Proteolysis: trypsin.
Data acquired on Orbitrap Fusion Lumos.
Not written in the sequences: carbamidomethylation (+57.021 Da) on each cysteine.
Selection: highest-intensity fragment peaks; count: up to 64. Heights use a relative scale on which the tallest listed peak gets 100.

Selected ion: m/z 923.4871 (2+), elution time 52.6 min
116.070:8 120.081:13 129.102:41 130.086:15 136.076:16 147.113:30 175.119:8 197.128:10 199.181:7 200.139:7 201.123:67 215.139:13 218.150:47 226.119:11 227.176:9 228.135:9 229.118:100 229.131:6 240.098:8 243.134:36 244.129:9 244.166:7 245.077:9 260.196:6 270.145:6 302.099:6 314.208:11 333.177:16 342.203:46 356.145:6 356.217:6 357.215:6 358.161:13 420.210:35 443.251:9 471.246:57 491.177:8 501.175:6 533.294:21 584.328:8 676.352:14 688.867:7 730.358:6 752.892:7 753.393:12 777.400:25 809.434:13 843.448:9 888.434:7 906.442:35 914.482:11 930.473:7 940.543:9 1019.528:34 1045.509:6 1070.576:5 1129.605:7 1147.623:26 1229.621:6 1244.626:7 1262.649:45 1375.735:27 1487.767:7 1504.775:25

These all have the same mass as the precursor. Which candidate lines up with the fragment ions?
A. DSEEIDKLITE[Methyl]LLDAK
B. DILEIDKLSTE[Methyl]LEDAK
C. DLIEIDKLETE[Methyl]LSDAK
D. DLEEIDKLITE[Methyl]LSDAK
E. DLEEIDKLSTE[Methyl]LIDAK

Selected: C, DLIEIDKLETE[Methyl]LSDAK.

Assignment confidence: fairly confident, 90%
Identified fragments:
129.102	y1-18
130.086	y1-17
147.113	y1
199.181	LI-28 internal
200.139	y2-18
201.123	a2
215.139	IE-28 internal
218.150	y2
227.176	LI internal
229.118	b2
243.134	IE internal
244.129	DK internal
314.208	a3
333.177	y3
342.203	b3
356.217	LIE internal
357.215	IDK internal
358.161	EID internal
420.210	y4
443.251	a4
471.246	b4
533.294	y5
584.328	b5
676.352	y6
752.892	y13^2
753.393	y13^2+i
777.400	y7
809.434	y14^2
888.434	y8-18
906.442	y8
914.482	p-18^2
940.543	b8
1019.528	y9
1129.605	y10-18
1147.623	y10
1262.649	y11
1375.735	y12
1504.775	y13